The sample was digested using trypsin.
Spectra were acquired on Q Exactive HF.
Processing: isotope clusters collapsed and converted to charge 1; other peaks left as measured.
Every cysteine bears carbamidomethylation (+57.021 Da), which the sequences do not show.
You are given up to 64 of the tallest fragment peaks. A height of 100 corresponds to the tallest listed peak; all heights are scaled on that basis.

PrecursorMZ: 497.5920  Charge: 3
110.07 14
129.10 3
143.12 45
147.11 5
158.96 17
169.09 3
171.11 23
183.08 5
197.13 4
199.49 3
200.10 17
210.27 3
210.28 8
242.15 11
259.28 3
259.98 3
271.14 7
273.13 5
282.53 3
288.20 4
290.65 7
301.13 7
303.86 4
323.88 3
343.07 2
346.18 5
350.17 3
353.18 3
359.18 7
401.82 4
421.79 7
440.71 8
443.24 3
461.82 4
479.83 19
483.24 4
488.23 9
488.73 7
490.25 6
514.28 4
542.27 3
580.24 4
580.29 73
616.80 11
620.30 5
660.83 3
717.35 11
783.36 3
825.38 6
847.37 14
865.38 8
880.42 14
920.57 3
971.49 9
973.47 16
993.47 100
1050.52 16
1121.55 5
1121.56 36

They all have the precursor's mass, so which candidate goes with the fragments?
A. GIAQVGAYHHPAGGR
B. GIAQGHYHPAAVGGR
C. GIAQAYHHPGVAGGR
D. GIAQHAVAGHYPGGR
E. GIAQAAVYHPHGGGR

E, sequence GIAQAAVYHPHGGGR. How many b and y ions match? 5 for A, 4 for B, 6 for C, 4 for D and 14 for E.

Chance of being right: 0.99
Fragment ions:
580.29 y6
143.12 a2
1121.56 y11
171.11 b2
200.10 int. AQ
1050.52 y10
110.07 immonium H
880.42 y8
717.35 y7
242.15 b3
616.80 y12-NH3 2+
440.71 y8 2+
290.65 y6 2+
301.13 int. YH
359.18 y7 2+
271.14 int. AQA
490.25 y9 2+
346.18 y4
273.13 int. YH-CO
483.24 y5
353.18 b4-NH3
660.83 y13 2+